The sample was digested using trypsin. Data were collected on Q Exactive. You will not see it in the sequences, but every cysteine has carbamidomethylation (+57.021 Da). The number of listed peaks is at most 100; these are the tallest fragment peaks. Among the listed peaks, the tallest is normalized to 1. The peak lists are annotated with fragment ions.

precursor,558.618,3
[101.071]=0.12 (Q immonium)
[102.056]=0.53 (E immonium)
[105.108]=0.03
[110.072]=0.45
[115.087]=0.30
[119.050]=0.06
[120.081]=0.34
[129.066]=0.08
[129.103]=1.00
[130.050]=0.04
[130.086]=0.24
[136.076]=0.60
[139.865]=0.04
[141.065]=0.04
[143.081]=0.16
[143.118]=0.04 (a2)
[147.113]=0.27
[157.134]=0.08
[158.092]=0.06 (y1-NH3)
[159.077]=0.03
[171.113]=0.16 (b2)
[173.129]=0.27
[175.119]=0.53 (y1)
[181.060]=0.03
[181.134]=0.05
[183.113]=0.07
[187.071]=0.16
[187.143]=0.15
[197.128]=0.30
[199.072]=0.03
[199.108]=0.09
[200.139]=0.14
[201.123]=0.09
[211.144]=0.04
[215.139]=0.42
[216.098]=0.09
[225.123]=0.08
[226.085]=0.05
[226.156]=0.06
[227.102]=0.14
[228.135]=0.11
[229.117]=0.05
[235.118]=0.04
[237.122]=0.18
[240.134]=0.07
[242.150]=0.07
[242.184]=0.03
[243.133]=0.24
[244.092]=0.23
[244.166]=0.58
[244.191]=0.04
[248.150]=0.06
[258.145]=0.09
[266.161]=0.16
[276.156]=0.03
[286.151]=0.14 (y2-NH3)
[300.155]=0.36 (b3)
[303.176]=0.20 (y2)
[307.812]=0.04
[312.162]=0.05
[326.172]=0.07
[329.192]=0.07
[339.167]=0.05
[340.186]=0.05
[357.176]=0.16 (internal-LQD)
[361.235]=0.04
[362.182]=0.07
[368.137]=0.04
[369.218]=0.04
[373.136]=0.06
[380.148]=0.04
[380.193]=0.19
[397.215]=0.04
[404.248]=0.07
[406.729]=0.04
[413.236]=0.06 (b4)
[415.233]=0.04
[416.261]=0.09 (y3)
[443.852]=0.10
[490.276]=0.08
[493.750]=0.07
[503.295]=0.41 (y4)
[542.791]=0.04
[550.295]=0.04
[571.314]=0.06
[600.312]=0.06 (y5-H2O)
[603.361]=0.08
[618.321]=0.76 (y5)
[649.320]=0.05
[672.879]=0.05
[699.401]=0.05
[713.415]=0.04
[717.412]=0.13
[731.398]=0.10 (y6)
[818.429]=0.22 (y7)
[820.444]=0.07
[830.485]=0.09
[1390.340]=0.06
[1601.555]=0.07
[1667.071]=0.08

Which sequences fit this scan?
LGELQDAESLDSIQR, near certain, 99%

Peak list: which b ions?
b2, b3 and b4.

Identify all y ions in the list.
y1, y2, y3, y4, y5, y6 and y7.

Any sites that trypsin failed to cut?
Zero missed sites.

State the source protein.
HEAT repeat domain-containing protein (FUT82_07410, A0A0B7GYE4, Treponema phagedenis), residues 92 to 106.